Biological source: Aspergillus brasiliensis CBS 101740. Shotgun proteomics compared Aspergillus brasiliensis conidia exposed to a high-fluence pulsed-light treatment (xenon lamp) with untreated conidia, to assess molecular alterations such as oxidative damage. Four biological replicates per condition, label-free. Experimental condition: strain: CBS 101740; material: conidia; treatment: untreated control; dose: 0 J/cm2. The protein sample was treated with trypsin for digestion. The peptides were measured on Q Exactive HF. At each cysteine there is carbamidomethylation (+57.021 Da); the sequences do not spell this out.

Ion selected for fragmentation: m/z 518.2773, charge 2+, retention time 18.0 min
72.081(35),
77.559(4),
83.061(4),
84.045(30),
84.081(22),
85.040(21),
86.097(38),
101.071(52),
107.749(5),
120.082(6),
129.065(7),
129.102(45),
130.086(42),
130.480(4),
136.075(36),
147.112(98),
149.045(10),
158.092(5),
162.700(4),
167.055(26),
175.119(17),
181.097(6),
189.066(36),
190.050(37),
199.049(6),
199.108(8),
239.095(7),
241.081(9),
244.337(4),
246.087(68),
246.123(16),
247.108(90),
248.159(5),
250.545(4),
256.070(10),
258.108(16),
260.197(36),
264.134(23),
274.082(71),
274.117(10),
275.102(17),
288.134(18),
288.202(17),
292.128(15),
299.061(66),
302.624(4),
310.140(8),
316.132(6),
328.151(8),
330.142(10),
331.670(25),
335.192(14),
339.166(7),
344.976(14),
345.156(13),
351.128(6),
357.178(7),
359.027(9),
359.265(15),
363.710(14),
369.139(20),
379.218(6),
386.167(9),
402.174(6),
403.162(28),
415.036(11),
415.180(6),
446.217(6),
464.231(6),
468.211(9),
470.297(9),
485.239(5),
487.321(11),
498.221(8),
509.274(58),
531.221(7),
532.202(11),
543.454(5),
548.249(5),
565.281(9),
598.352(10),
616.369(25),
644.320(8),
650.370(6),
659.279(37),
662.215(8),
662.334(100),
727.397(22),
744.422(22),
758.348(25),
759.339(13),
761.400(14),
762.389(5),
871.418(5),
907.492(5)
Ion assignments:
mz,ion
147.112,y1
260.197,y2
359.265,y3
487.321,y4
616.369,y5
744.422,y6
907.492,y7
292.128,b2
129.102,y1-H2O
130.086,y1-NH3
470.297,y4-NH3
598.352,y5-H2O
727.397,y6-NH3
363.710,y6-H2O 2+
274.117,b2-H2O
275.102,b2-NH3
402.174,b3-H2O
403.162,b3-NH3
531.221,b4-H2O
532.202,b4-NH3
659.279,b5-H2O
758.348,b6-H2O
759.339,b6-NH3
871.418,b7-H2O
101.071,a1
264.134,a2
509.274,parent-H2O 2+
258.108,internal-QE
339.166,internal-EQV-H2O
357.178,internal-EQV
386.167,internal-QEQ
72.081,imm V
84.045,imm E-H2O
84.081,imm K-NH3
86.097,imm L/I
136.075,imm Y
Suggested sequence: QYQEQVIK
Match confidence: very high
Modifications: none
Formula: C46H74N12O15
Monoisotopic mass: 1034.5397 Da
Matched intensity: 48%
Backbone bonds with an ion: 7 of 7
Source protein: Serine hydroxymethyltransferase (ASPBRDRAFT_43425, A0A1L9UK25)
Protein positions: 318-325
Taxon: Aspergillus brasiliensis
Measured neutral mass: 1034.540 Da
Residues whose order the peaks leave open: none